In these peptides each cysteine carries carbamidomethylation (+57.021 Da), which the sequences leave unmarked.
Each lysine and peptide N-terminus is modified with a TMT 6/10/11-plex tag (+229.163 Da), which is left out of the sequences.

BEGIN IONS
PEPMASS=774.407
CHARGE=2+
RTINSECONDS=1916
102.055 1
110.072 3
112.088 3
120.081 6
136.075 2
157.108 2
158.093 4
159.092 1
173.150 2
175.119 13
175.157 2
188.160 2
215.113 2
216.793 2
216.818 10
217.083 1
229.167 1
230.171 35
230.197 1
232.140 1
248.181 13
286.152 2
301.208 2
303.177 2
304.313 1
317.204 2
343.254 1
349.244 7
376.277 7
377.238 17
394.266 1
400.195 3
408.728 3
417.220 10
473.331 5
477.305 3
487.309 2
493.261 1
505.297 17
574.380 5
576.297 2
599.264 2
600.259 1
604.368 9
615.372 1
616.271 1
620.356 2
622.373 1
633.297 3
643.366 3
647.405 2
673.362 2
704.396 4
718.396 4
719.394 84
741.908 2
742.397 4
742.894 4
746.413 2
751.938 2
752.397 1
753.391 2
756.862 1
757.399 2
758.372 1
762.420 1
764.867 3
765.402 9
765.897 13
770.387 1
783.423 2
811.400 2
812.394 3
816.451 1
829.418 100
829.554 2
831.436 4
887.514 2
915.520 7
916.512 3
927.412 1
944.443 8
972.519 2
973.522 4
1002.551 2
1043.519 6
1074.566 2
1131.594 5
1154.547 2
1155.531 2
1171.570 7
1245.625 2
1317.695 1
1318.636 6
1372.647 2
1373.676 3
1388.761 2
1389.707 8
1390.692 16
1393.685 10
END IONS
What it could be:
  FQVDPVSENAGR [secure]
Modifications: only the fixed ones
Calculated monoisotopic mass: 1546.7943 Da
Intensity explained: 68%
Cleavages seen: 11 of 11
Protein match: Solute carrier family 12 member 2 (Slc12a2, E9PTX9)
Protein positions: 77-88
Protein's organism: Rattus norvegicus
Precursor neutral mass: 1546.799 Da
Order not fixed by the main ion series: none
Fragment assignments: [(102.06, "imm. E"), (112.09, "imm. R-NH3"), (120.08, "imm. F"), (157.11, "y1-H2O"), (158.09, "y1-NH3"), (175.12, "y1"), (215.11, "y2-NH3"), (217.08, "int(SE)"), (230.17, "tag ion"), (232.14, "y2"), (286.15, "y3-NH3"), (303.18, "y3"), (349.24, "a1"), (377.24, "b1"), (400.20, "y4-NH3"), (417.22, "y4"), (477.31, "a2"), (505.30, "b2"), (604.37, "b3"), (616.27, "y6-NH3"), (633.30, "y6"), (719.39, "b4"), (765.40, "parent-H2O 2+"), (765.90, "parent-NH3 2+"), (811.40, "y8-H2O"), (812.39, "y8-NH3"), (816.45, "b5"), (829.42, "y8"), (887.51, "a6"), (915.52, "b6"), (927.41, "y9-NH3"), (944.44, "y9"), (1002.55, "b7"), (1043.52, "y10"), (1131.59, "b8"), (1154.55, "y11-NH3"), (1171.57, "y11"), (1245.63, "b9"), (1373.68, "b11")]

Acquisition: The sample under study is from Rattus norvegicus. The sample: material: adenohypophysis; multiplexed conditions: negative control and GnRH (gonadorelin) treated. Proteins were cut into peptides with trypsin. The spectra come from Q Exactive HF, and fragmentation was by HCD.